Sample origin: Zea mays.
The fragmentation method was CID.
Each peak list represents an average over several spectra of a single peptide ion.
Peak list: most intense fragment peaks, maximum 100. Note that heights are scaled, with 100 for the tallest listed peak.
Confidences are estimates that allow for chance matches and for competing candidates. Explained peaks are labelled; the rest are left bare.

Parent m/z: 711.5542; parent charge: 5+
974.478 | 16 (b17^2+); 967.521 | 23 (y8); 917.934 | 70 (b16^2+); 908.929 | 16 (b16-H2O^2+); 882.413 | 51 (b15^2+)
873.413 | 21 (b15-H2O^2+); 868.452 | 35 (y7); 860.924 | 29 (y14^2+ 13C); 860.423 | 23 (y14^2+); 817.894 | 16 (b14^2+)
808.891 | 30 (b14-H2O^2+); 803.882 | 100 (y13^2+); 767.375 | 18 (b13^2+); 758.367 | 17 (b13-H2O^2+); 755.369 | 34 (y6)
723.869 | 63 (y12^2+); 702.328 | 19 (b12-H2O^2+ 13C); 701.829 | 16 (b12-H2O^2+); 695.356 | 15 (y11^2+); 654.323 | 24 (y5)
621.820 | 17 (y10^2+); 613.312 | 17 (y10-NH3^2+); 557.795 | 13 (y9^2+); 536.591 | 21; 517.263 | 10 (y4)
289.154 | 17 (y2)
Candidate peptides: {"KGEDLFYEHTLSLTEALC[Carbamidomethyl]GFQFVLTHLDNR": "99%"}
Modifications: carbamidomethylation on C18
Formula: C160H241N41O49S
Matched intensity: 97%
Stretches of unproven order: K1-L13, L27-D28, N29-R30